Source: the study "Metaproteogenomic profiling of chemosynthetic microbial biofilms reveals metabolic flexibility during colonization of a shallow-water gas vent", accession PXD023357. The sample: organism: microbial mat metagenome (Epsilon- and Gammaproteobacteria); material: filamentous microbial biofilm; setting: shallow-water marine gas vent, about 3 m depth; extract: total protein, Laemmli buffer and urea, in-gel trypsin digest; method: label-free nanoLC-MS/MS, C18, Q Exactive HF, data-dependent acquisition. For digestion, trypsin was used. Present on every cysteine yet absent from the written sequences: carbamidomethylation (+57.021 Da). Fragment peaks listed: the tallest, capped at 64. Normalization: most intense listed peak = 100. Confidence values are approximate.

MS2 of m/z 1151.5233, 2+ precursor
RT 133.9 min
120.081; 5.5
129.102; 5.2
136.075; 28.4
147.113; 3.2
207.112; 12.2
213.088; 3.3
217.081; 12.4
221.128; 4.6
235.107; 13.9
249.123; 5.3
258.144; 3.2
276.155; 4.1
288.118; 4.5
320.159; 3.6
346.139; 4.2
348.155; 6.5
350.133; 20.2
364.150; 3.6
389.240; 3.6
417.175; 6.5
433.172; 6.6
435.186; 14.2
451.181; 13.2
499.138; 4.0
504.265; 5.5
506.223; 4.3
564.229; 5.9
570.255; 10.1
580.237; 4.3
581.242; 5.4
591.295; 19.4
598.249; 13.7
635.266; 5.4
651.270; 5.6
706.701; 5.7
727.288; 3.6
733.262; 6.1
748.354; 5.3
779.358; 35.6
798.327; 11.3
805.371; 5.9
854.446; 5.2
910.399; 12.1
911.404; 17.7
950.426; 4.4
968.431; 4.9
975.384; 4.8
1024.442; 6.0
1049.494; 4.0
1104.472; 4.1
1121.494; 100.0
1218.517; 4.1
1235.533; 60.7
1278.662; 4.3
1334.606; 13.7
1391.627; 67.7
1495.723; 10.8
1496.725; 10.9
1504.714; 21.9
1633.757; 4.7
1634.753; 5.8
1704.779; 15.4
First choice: YADTFT[Formyl]ALGVNPNMGMSDLEK - 90%
Theoretical neutral mass: 2301.0293 Da
Error: +1.2 ppm
Matched intensity: 84%
Cleavages seen: 18 of 20
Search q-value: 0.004
Neutral mass: 2301.032 Da
Residues whose order the peaks leave open: Y1-A2, G15-M16
Explained peaks:
mz,ion
1121.494,y10
1391.627,y13
1235.533,y11
779.358,y7
136.075,immonium Y
1504.714,y14
350.133,b3
591.295,y5
911.404,b8
1704.779,y16
435.186,int(ADTF)
235.107,b2
598.249,b5
1334.606,y12
451.181,b4
217.081,int(DT)
207.112,a2
910.399,y8
798.327,b7
570.255,a5
433.172,b4-H2O
348.155,int(FT[Formyl]A)
1024.442,y9
504.265,y4
120.081,immonium F
249.123,int(TF)
129.102,y1-H2O
968.431,b9
221.128,int(TF-CO)
288.118,int(ADT)
950.426,b9-H2O
580.237,b5-H2O
346.139,int(DTF-H2O)
1218.517,y11-NH3
1104.472,y10-NH3
276.155,y2
1049.494,b10-H2O
364.150,int(DTF)
727.288,b6
389.240,y3
258.144,y2-H2O
147.113,y1